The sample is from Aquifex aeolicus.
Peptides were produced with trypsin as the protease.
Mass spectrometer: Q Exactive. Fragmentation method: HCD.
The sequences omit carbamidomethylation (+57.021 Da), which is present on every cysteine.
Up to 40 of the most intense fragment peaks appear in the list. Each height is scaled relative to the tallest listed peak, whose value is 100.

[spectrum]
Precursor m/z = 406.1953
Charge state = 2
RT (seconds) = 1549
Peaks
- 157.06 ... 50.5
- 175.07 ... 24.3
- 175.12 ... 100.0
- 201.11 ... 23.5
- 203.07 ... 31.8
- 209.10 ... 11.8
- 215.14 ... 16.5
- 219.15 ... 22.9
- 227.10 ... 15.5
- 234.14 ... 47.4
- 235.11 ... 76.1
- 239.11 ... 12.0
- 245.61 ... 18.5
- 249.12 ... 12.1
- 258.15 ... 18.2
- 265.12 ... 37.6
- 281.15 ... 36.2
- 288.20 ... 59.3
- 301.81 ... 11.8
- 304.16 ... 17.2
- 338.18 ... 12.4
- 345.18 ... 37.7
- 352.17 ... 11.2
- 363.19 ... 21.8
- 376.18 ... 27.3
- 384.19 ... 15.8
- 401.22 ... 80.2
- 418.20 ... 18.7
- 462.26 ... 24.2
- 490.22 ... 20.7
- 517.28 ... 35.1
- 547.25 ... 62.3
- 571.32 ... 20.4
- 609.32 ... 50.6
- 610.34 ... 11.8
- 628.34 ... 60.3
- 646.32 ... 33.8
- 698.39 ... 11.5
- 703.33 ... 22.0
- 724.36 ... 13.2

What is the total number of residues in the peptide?
A total of 7 residues.

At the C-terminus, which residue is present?
Lysine, written K.

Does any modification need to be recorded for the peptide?
Modifications to report: none.

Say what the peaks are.
234.14 [y2 +SK], 363.19 [y3 +E], 462.26 [y4 +V], 609.32 [y5 +F], 724.36 [y6 +D], 203.07 [b2 +SD], 345.18 [y3-H2O], 175.07 [a2]

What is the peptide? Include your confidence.
SDFVESK (99%)

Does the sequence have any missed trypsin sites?
No missed sites.

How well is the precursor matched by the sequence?
The calculated m/z equals 406.1953; accordingly, the error equals +0.1 ppm.

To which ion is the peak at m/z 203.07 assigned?
m/z 203.07: b2, the first 2 residues (SD), charge 1+.

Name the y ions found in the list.
y2, y3, y4, y5 and y6.